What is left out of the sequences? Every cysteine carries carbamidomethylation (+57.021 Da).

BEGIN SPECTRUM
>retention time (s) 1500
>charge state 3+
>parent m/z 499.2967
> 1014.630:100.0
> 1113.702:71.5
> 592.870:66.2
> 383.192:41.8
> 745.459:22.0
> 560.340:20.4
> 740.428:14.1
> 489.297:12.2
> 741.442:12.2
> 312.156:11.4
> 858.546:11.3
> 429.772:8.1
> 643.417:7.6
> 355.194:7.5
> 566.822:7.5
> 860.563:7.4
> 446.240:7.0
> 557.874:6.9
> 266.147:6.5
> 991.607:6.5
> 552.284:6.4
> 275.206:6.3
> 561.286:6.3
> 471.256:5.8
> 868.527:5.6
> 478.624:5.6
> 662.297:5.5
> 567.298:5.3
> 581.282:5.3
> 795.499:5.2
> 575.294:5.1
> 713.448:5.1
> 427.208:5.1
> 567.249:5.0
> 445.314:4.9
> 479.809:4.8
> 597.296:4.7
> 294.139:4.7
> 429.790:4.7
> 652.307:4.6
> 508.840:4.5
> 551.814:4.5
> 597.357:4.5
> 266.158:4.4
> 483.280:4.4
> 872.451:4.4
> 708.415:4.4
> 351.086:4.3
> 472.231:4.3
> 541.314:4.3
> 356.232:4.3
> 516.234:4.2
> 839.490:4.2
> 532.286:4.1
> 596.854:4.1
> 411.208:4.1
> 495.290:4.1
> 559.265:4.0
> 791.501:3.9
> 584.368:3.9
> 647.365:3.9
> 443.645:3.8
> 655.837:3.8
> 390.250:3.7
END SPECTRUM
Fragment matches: 275.206 y2+, 294.139 b3-H2O+, 312.156 b3+, 383.192 b4+, 429.772 y7++, 471.256 internal KNVE, 584.368 y11-NH3++, 592.870 y11++, 745.459 y6+, 858.546 y7+, 1014.630 y9+, 1113.702 y10+
Best match: (pyro)-QTVAVGVIKNVEKK
Match confidence: 0.90
Monoisotopic mass: 1494.8770 Da; Cleavages seen: 6 of 13; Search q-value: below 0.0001; Taxon: Mus musculus; Precursor neutral mass: 1494.868 Da

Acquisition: Organism: Mus musculus. Cell lysis, YBX1 immunoprecipitation, SDS-PAGE, in-gel reduction (DTT), alkylation (iodoacetamide) and trypsin digestion, peptide extraction with acetonitrile/formic acid; LC-MS/MS on Q Exactive HF. Recorded for this sample: material: bone marrow myeloma cells; treatment: immunoprecipitation with anti-YBX1 antibody; extract: YBX1 immunoprecipitate, in-gel trypsin digest. Proteins were cut into peptides with trypsin. Instrument: Q Exactive HF; fragmentation: CID.